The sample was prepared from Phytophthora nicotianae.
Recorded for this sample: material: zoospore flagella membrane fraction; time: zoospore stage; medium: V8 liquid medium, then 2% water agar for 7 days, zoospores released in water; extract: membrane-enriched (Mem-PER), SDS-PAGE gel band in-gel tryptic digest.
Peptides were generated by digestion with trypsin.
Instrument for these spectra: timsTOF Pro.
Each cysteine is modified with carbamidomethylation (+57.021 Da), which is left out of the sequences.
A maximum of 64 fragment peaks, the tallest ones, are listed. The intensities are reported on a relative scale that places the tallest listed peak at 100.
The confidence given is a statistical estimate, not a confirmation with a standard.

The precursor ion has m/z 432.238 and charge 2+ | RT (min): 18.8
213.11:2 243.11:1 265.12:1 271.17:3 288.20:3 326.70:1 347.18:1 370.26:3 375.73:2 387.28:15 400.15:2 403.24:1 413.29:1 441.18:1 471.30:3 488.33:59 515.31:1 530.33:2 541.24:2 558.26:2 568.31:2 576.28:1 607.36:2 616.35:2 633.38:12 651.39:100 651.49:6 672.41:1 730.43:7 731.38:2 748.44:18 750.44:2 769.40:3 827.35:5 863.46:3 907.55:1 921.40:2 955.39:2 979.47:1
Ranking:
- DPYTVLR - 99%
Modifications: none
Molecular formula: C39H62N10O12
Calculated mass: 862.4549 Da
Bonds covered: 5 of 6
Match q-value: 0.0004
Residues whose order the peaks leave open: L6-R7
Identified fragments:
288.20 y2
387.28 y3
471.30 y4-17
488.33 y4
558.26 b5-18
633.38 y5-18
651.39 y5
730.43 y6-18
748.44 y6